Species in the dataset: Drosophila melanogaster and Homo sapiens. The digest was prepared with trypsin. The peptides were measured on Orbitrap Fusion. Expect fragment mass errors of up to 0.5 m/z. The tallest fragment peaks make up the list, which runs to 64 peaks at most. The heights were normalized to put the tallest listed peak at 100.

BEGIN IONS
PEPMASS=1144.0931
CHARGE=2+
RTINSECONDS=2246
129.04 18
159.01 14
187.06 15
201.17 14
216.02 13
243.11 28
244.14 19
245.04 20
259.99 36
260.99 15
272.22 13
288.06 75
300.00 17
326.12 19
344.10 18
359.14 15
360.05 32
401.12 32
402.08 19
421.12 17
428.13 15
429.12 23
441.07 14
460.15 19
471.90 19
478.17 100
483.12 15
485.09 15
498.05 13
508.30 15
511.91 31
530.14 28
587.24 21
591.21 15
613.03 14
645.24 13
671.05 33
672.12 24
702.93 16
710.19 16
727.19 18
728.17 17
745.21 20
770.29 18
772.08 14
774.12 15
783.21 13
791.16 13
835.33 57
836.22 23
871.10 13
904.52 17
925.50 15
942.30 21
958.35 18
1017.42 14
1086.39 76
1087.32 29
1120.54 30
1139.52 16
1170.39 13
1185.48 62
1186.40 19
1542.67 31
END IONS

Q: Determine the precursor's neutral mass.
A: The expression (m/z − 1.00728) × 2 evaluates to 2286.172 Da.

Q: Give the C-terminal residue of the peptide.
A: The residue is arginine (R).

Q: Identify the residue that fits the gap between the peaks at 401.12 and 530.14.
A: A difference of 129.02 is observed; it matches glutamate (E), residue mass 129.04.

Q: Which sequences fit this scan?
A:
* TWLETNPFLVQSTVYSFVR 0.99

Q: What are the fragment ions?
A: y3 = 421.12; y4 = 508.30; y5 = 671.05; y6 = 770.29; y8 = 958.35; y9 = 1086.39; y10 = 1185.48; y13 = 1542.67; y13²⁺ = 772.08; b2 = 288.06; b3 = 401.12; b4 = 530.14; b6 = 745.21; b6-H2O = 727.19; a2 = 259.99; imm W = 159.01; y9+i = 1087.32; y10+i = 1186.40

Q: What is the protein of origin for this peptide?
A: Integrator complex subunit 3 (IntS3, Q7PLS8, Drosophila melanogaster), residues 174 to 192.